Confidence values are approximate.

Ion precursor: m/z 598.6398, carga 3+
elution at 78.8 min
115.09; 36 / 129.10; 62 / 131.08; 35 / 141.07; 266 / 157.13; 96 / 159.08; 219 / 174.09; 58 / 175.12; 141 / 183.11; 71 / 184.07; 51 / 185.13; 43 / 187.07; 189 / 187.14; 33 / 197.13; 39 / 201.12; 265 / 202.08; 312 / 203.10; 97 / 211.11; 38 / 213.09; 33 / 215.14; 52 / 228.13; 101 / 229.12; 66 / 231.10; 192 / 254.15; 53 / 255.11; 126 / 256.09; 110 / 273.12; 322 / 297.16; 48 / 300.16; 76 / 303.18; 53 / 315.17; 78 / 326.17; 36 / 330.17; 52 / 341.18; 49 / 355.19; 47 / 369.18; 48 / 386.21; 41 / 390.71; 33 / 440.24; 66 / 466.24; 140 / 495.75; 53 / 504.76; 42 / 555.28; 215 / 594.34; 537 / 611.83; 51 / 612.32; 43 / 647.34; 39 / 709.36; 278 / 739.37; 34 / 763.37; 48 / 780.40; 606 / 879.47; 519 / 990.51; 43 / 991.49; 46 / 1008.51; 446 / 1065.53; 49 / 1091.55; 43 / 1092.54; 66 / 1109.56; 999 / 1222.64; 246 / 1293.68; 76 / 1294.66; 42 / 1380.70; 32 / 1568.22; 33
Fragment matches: internal-AI-CO at 157.13; a(2) at 159.08; internal-NS-CO at 174.09; y(1) at 175.12; internal-NS-H2O at 184.07; internal-AI at 185.13; b(2) at 187.07; internal-IT-CO at 187.14; internal-IT-H2O at 197.13; internal-DI-CO at 201.12; internal-NS at 202.08; internal-TE-CO at 203.10; internal-TE-H2O at 213.09; internal-IT at 215.14; internal-IN at 228.13; internal-DI at 229.12; internal-TE at 231.10; internal-NSA-H2O at 255.11; internal-NSA at 273.12; internal-INS-H2O at 297.16; b(3) at 300.16; y(2) at 303.18; internal-INS at 315.17; internal-TEV at 330.17; internal-INSA at 386.21; y(6) 2+ at 390.71; y(7) 2+ at 440.24; y(3) at 466.24; y(8)-H2O 2+ at 495.75; y(8) 2+ at 504.76; y(9) 2+ at 555.28; y(4) at 594.34; y(10) 2+ at 611.83; y(11) 2+ at 647.34; y(5) at 709.36; y(13)-NH3 2+ at 739.37; y(6)-NH3 at 763.37; y(6) at 780.40; y(7) at 879.47; y(8)-H2O at 990.51; y(8)-NH3 at 991.49; y(8) at 1008.51; y(9)-H2O at 1091.55; y(9)-NH3 at 1092.54; y(9) at 1109.56; y(10) at 1222.64; y(11) at 1293.68
Likeliest peptide: ADINSAITEVADKYQR
Probability correct: 99%
Formula: C76H124N22O28; Monoisotopic mass: 1792.8955 Da; Precursor mass error: +1.1 ppm; Backbone bonds with an ion: 13 of 15; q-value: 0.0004

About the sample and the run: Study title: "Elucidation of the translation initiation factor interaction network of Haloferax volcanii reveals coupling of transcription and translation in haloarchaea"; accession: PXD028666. The origin of the sample is Haloferax volcanii. The study maps the protein-protein interaction network of archaeal translation initiation factors and RNA polymerase subunits in Haloferax volcanii. N-terminally His6-tagged baits were overproduced in deletion or wild-type strains, affinity isolated under high salt, and co-isolated proteins identified by LC-MS/MS, with DHFR-overproducing and empty-vector strains as negative controls, in three biological replicates. Sample details: material: cytoplasmic extract, nickel affinity eluate; extract: His6-tag co-affinity isolation, tryptic digest. The digest was prepared with trypsin. The instrument in this experiment was LTQ Orbitrap Velos; ions were fragmented by HCD.